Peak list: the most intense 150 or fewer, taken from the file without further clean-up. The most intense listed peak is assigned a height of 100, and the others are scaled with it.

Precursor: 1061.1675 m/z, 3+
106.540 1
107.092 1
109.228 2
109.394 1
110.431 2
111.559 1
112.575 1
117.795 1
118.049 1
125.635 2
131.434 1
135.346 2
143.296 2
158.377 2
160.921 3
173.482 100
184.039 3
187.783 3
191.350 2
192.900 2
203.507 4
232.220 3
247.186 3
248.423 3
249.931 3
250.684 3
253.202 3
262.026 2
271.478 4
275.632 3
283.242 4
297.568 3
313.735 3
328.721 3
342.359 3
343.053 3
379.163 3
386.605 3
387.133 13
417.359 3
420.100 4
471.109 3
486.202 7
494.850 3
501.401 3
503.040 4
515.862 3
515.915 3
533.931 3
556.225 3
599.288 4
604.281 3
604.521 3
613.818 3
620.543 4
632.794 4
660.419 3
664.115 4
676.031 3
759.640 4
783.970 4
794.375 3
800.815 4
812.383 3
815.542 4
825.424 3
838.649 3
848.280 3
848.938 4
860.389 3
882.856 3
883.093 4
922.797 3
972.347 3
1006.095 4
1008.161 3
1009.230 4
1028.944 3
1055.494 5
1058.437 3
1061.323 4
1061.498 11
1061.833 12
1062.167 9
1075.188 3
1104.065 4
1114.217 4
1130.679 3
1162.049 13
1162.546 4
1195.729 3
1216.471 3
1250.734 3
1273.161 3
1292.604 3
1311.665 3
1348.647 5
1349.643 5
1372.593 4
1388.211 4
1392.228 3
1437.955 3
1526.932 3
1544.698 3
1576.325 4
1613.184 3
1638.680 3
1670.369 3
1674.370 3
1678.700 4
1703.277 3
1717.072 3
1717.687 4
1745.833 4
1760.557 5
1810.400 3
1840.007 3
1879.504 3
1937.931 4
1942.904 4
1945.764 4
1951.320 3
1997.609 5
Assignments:
1348.647 y24++
387.133 b3 +C(cam)PE
486.202 b4 +V
599.288 b5 +L
860.389 b7 +FN
1055.494 b19++
Possible identities: {"C(cam)PEVLFNPNMIGMEAVGIHDTTFNSIM(ox)K": "very low", "C(cam)PEVLFNPNM(ox)IGMEAVGIHDTTFNSIMK": "very low", "C(cam)PEVLFNPNMIGM(ox)EAVGIHDTTFNSIMK": "very low"}
Too few site-determining ions to place the modification firmly.

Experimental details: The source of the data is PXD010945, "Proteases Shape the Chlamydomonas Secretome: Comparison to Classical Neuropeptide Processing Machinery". This sample is of Chlamydomonas reinhardtii origin. Recorded for this sample: material: soluble secretome of mating gametes; extract: SDS-PAGE gel slice, tryptic digest. Protease for the digest: trypsin. Precursors were fragmented using HCD; instrument: Orbitrap Fusion.